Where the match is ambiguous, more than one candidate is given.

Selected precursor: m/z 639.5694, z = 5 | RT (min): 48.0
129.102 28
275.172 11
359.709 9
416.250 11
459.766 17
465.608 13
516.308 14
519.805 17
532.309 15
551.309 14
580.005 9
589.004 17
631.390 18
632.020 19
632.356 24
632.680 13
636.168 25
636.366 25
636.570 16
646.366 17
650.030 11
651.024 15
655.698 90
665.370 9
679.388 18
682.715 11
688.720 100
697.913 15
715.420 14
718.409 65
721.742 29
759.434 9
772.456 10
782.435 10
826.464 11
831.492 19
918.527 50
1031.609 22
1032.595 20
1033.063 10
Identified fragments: y2 +QK 275.172, y4 +KE 532.309, y6 +SV 718.409, y6²⁺ 359.709, y7 +I 831.492, y7²⁺ 416.250, y8 +S 918.527, y8²⁺ 459.766, y9 +L 1031.609, y9²⁺ 516.308, y13²⁺ 715.420, b9²⁺ 519.805, b12²⁺ +KLD 697.913, b12³⁺ 465.608, b14³⁺ +QE 551.309, b15³⁺ +I 589.004, b16³⁺ +E 632.020, b17³⁺ +A 655.698, b18³⁺ +V 688.720, b19³⁺ +V 721.742, b20³⁺ +L 759.434, y1-H2O 129.102, b11-H2O²⁺ 631.390, prec-NH3⁵⁺ 636.168, b16³⁺ M+1 632.356, prec-NH3⁵⁺ M+1 636.366, prec-NH3⁵⁺ M+2 636.570
ID: RITRPSDVLKLDQEIEAVVLSISVKEQK
Conf.: 99%
Modified residues: none
Elemental formula: C140H245N39O45
Theoretical neutral mass: 3192.8082 Da
Error: +0.8 ppm
Cleavages seen: 13 of 27
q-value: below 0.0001
Source protein: 30S ribosomal protein S1 (Amuc_0247, B2UME1)
Residues: 308-335
Neutral mass: 3192.811 Da

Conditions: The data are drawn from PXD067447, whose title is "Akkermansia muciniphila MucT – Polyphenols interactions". The material is from Akkermansia muciniphila ATCC BAA-835. Proteolysis: trypsin. Setup: Orbitrap Exploris 480, HCD.